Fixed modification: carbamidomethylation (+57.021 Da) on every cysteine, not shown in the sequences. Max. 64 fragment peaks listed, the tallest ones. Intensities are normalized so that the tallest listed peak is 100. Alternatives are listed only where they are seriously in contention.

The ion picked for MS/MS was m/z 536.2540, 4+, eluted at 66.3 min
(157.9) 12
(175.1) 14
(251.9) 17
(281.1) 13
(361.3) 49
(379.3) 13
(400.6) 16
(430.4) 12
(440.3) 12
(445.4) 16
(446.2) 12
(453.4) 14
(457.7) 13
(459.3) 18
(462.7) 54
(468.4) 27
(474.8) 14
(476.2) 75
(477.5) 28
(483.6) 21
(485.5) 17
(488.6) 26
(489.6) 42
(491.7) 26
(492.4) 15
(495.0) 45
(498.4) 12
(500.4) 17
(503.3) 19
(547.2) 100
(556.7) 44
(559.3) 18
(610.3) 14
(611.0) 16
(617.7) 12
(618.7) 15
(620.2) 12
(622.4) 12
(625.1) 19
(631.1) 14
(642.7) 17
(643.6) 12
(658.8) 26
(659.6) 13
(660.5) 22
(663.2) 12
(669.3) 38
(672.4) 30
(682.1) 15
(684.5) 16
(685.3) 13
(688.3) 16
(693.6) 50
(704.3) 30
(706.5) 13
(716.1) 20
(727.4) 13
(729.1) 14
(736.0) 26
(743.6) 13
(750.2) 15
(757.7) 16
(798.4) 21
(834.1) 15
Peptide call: HNGPEHWHKDFPIAN(+0.98)GER
Confidence: 0.98
Molecular formula: C95H132N30O28 | Explained intensity: 44% | Backbone bonds with an ion: 10 of 17 | From protein: Carbonic anhydrase 2 (CA2, P00921) | Taxon: Bos taurus | Observed mass: 2140.987 Da
Ions assigned:
175.1: y1
361.3: y3
459.3: y4-17
462.7: b11^3
476.2: y4
495.0: b12^3
498.4: b8^2
547.2: y5
556.7: b14^3
620.2: b10^2
660.5: y6
669.3: y17^3
672.4: b6
693.6: b11^2
736.0: y12^2
757.7: y7
834.1: b14^2

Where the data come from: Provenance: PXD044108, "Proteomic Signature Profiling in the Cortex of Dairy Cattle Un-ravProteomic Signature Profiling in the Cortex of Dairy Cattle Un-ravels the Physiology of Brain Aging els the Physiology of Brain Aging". Species sampled: Bos taurus. Sample conditions: material: brain cortex; health: healthy; treatment: aged (16-24 years). Proteins were subjected to digestion with trypsin. Run on LTQ Orbitrap, fragmented with CID. Fragment masses are of low resolution, good to about 0.5 m/z.